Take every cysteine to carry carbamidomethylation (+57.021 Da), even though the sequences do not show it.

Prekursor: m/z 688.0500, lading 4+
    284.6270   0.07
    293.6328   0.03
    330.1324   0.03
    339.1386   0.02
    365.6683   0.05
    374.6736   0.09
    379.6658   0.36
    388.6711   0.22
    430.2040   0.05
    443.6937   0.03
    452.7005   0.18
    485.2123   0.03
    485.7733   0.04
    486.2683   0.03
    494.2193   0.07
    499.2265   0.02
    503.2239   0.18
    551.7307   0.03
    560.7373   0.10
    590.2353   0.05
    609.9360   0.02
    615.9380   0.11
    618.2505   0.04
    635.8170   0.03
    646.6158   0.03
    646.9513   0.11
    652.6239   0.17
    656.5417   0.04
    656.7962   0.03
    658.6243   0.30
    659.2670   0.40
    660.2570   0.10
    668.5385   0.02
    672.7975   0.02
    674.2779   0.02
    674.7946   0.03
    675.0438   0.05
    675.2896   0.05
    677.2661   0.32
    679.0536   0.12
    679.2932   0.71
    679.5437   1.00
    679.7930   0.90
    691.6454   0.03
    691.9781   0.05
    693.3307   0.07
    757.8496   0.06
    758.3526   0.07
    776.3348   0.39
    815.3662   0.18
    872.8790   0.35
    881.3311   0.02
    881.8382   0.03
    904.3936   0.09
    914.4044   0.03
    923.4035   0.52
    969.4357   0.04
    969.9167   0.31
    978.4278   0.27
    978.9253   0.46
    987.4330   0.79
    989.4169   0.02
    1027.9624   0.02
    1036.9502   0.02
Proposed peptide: RSADCSVQTDDEDNADWEQPVRR, probability 99%
Backbone bonds with an ion: 10 of 22
Source protein: Protein bassoon (Bsn, O88737)
Position in protein: 2614-2636
Species: Mus musculus
Neutral mass: 2748.171 Da
Order not fixed by the main ion series: R1-D4, N14-R23
Peak assignments: 330.1324 b6-H2O++; 339.1386 b6++; 379.6658 b7-H2O++; 388.6711 b7++; 430.2040 b4; 443.6937 b8-H2O++; 452.7005 b8++; 494.2193 b9-H2O++; 503.2239 b9++; 551.7307 b10-H2O++; 560.7373 b10++; 590.2353 b5; 615.9380 y15+++; 618.2505 b11++; 635.8170 y10++; 658.6243 y16+++; 677.2661 b6; 691.6454 y17+++; 691.9781 y17+++ isotope; 693.3307 y11++; 757.8496 y12++; 758.3526 y12++ isotope; 776.3348 b7; 815.3662 y13++; 872.8790 y14++; 881.3311 b16-H2O++; 881.8382 b16-H2O++ isotope; 904.3936 b8; 914.4044 y15-H2O++; 923.4035 y15++; 978.4278 y16-H2O++; 978.9253 y16-NH3++; 987.4330 y16++; 1027.9624 y17-H2O++

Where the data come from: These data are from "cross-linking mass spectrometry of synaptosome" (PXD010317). The sample was sourced from Mus musculus. Sample details: run type: fraction series; strain: C57BL/6; material: hippocampus; extract: synaptosome fraction; treatment: DSSO cross-linking; fraction: SCX fraction 19. The digestion used trypsin. Peptides were fragmented with CID and the spectra were recorded on LTQ Orbitrap Elite.